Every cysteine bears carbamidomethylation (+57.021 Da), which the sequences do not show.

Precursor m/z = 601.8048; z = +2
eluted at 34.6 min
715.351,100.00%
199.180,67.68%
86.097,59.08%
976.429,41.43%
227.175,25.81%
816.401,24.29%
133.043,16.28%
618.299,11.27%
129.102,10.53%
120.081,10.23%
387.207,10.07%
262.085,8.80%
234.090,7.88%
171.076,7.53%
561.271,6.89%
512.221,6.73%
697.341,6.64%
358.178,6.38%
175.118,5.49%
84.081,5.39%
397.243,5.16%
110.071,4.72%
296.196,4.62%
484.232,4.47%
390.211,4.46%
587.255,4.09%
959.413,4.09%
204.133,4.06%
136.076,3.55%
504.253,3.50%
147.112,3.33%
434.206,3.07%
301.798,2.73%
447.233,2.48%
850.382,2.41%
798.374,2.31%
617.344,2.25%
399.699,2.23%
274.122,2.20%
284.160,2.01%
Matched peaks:
147.112  y1 +K
204.133  y2 +G
390.211  y3 +W
447.233  y4 +G
504.253  y5 +G
561.271  y6 +G
618.299  y7 +G
715.351  y8 +P
358.178  y8^2+
816.401  y9 +T
976.429  y10 +C
227.175  b2 +II
387.207  b3 +C
129.102  y1-H2O
399.699  y9-H2O^2+
199.180  a2
234.090  int CT-CO
262.085  int CT
274.122  int IC
512.221  int PGGGGW
84.081  imm. K-NH3
86.097  imm. L/I
133.043  imm. C(cam)
Best hit: IICTPGGGGWGK
Confidence in the match: confident, 99%
Close rivals: -
Modified residues: only the fixed ones
Chemical formula: C53H83N15O15S
Calculated mass: 1201.5914 Da
Share of listed intensity explained: 85%
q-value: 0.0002
Protein match: 5-oxoprolinase (SMACR_03136, A0A8S8ZXX1)
Location: 1321-1332
Precursor neutral mass: 1201.595 Da
Cleavage: one end was not made by the enzyme
Residues whose order the peaks leave open: none

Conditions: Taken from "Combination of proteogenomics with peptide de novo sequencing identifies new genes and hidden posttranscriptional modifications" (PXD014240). Species sampled: Sordaria macrospora. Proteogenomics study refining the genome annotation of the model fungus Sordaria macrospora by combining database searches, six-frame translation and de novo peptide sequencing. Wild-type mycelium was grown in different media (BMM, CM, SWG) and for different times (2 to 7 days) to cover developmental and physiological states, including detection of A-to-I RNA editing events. Recorded for this sample: strain: R19027 (wild type); genotype: wild type; genome: PRJNA391581; material: mycelium; time: 7 days; medium: BMM liquid medium; method: trypsin digestion, pH 8. The sample was digested using trypsin.